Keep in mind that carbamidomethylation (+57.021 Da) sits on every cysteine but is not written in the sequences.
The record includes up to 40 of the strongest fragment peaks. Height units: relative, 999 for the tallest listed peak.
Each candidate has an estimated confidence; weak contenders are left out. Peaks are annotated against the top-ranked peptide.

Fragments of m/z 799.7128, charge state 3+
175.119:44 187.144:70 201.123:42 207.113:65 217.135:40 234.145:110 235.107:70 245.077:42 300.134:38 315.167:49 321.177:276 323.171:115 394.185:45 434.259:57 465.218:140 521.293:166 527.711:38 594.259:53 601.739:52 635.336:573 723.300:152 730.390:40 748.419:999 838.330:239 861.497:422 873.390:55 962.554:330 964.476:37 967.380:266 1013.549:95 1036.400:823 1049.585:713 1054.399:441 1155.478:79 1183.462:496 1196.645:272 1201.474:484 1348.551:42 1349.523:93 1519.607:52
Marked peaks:
y2 +SK 234.145
y3 +S 321.177
y4 +L 434.259
y5 +S 521.293
y6 +N 635.336
y7 +L 748.419
y8 +I 861.497
y9 +T 962.554
y10 +S 1049.585
y11 +F 1196.645
b4 394.185
b5 +A 465.218
b6 +E 594.259
b7 +E 723.300
b8 +D 838.330
b9 +E 967.380
b10 +S 1054.399
b10++ 527.711
b11 +F 1201.474
b12 +F 1348.551
b10-H2O 1036.400
b11-H2O 1183.462
b14-NH3 1519.607
b16-NH3++ 873.390
int SL 201.123
int SF-CO 207.113
int SF 235.107
int ED 245.077
int LNS 315.167
Ranking:
  AANHAEEDESFFSTILNSLSSK - 99%
Modifications: none; Formula: C103H157N27O39; Theoretical neutral mass: 2396.1132 Da; Error: +1.4 ppm; Backbone bonds with an ion: 17 of 21; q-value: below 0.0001; From protein: DUF7721 domain-containing protein (SMACR_00186, A0A8S9A4J2); Position in protein: 82-103; Species: Sordaria macrospora; Measured neutral mass: 2396.117 Da; Order not shown by the fragments: A1-H4, S21-K22

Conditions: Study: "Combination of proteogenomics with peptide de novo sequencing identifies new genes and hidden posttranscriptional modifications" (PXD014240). The sample is from Sordaria macrospora. Sample details: strain: R19027 (wild type); genotype: wild type; genome: PRJNA391581; material: mycelium; time: 7 days; medium: BMM liquid medium; method: trypsin digestion, pH 8. The digest was prepared with trypsin.